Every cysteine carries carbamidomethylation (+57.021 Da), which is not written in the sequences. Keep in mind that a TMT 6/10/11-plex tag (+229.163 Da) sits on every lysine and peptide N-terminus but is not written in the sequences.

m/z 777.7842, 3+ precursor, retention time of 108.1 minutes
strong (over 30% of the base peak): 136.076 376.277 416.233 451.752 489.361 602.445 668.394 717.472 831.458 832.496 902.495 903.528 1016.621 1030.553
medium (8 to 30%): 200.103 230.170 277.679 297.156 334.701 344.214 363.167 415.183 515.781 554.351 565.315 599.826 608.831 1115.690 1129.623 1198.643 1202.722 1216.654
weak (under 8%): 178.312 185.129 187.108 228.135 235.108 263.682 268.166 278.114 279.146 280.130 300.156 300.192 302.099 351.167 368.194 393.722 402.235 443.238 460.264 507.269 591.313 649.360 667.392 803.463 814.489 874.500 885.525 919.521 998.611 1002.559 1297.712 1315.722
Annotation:
- y1, 376.28
- y2, 489.36
- y3, 602.45
- y4, 717.47
- y5, 832.50
- y7, 1016.62
- y8, 1115.69
- y9, 1202.72
- b1, 344.21
- b3, 554.35
- b4, 668.39
- b5, 831.46
- b6, 902.50
- b7, 1030.55
- b8, 1129.62
- b9, 1216.65
- b10, 1315.72
- y5-18, 814.49
- y6-18, 885.53
- y7-18, 998.61
- b9-18, 1198.64
- b10-18, 1297.71
- a5, 803.46
- a6, 874.50
- a7, 1002.56
- LA internal, 185.13
- VS internal, 187.11
- AQ internal, 200.10
- LN internal, 228.14
- YA internal, 235.11
- NY internal, 278.11
- LAD internal, 300.16
- SVL internal, 300.19
- ADD internal, 302.10
- YAQ internal, 363.17
- LADD internal, 415.18
- imm Y, 136.08
- intact tag, 230.17
Peptide matches:
1. NPLNYAQVSVLADDILK (prob. 99%)
Molecular formula: C100[13C]8H177N23[15N]2O31 | Calculated mass: 2330.3251 Da | Matched intensity: 70% | Bonds covered: 14 of 16 | Observed mass: 2330.331 Da | Residues whose order the peaks leave open: P2-L3, L11-A12

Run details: The sample derives from Arabidopsis thaliana. Recorded for this sample: strain: Col-4; material: seedlings; genotype: wild type; medium: half-strength Murashige and Skoog, 1% sucrose, agar; fraction: 5. The sample was digested using trypsin. Instrument: Orbitrap Fusion Lumos, HCD.